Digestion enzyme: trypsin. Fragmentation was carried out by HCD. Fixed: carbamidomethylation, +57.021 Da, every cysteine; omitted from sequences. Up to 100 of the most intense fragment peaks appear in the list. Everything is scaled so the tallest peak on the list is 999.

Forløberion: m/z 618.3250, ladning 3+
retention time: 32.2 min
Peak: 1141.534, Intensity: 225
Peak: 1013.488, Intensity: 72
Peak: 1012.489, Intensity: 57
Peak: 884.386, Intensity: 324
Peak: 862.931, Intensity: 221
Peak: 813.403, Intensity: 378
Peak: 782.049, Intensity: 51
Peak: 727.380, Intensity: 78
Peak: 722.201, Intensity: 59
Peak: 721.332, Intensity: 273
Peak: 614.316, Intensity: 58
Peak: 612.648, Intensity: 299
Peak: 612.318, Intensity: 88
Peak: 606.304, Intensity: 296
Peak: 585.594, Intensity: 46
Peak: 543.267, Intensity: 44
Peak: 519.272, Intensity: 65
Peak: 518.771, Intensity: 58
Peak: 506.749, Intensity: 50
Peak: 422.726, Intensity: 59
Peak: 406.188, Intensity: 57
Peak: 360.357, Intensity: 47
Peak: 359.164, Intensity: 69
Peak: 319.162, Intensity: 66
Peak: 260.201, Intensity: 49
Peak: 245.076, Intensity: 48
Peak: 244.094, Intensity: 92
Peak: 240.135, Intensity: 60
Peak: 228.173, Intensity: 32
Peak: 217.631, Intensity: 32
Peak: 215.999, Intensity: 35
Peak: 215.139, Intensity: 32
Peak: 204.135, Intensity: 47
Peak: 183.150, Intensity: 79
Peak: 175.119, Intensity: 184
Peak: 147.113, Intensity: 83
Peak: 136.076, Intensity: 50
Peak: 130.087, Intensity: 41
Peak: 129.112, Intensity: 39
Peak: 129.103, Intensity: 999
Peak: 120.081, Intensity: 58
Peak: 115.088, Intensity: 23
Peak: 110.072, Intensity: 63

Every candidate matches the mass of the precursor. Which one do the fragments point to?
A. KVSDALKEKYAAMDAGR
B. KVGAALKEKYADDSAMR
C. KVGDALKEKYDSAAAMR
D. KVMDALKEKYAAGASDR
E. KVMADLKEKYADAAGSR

C fits best.

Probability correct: 0.99
Fragment matches: y15²⁺ at 813.403; p-NH3³⁺ at 612.648; y6 at 606.304; y7 at 721.332; y10 at 1141.534; y16²⁺ at 862.931; y1 at 175.119; internal GDA at 244.094; p-H2O³⁺ at 612.318; y13²⁺ at 727.380; y9+i at 1013.488; y5 at 519.272; y9 at 1012.489; y9²⁺ at 506.749; Y immonium at 136.076; R immonium at 129.112; b2 at 228.173